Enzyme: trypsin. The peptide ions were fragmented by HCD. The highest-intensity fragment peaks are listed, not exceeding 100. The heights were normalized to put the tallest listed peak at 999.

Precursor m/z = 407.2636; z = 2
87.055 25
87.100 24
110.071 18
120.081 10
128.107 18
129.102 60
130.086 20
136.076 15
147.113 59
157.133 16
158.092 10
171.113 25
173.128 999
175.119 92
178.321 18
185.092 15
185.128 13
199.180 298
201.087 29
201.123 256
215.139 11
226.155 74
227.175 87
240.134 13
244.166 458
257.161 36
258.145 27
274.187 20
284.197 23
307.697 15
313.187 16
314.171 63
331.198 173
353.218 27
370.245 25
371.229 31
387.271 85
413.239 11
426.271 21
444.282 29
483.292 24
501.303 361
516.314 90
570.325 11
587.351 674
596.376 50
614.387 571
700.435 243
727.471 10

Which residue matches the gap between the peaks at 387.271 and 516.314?
Peak-to-peak difference 129.043; matches glutamate (E), residue mass 129.043.

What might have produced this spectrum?
ILAELVR (98%)

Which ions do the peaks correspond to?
{"158.092": "y1-NH3", "175.119": "y1", "199.180": "a2", "227.175": "b2", "257.161": "y2-NH3", "274.187": "y2", "314.171": "int LAE", "370.245": "y3-NH3", "387.271": "y3", "413.239": "int AELV", "516.314": "y4", "570.325": "y5-NH3", "587.351": "y5", "700.435": "y6"}

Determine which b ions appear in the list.
b2.